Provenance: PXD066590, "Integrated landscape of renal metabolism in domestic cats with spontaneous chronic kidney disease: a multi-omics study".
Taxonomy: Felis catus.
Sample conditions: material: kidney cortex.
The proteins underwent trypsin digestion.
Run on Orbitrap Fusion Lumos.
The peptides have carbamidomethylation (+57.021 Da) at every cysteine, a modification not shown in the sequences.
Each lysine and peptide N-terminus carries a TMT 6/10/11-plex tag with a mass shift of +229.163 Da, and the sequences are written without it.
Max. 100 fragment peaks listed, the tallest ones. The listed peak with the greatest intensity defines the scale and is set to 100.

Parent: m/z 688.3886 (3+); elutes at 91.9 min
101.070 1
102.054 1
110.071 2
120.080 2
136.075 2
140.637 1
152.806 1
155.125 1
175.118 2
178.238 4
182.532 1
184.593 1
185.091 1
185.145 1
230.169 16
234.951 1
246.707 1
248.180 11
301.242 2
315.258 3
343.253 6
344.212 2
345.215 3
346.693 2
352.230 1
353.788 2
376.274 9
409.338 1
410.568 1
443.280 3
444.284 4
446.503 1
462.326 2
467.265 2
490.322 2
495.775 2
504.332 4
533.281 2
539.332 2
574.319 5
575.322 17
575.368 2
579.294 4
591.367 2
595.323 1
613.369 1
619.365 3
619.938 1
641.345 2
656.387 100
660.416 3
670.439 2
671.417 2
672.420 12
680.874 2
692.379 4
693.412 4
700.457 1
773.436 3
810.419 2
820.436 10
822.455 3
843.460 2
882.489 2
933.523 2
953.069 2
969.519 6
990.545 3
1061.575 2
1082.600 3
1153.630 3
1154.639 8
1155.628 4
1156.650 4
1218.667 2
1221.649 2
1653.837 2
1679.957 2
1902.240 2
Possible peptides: {"EGYLQIGATTQPAQK": 0.99}
PTMs: only the fixed ones; Formula: C86[13C]8H153N21[15N]2O28; Bond coverage: 10 of 14; Neutral mass: 2062.144 Da
Peak assignments:
imm. Q: 101.070
imm. E: 102.054
imm. Y: 136.075
intact tag: 230.169
y1+: 376.274
y2+: 504.332
y3+: 575.368
b3+: 579.294
y4+: 672.420
b4+: 692.379
b5+: 820.436
b6+: 933.523
b7+: 990.545
b8+: 1061.575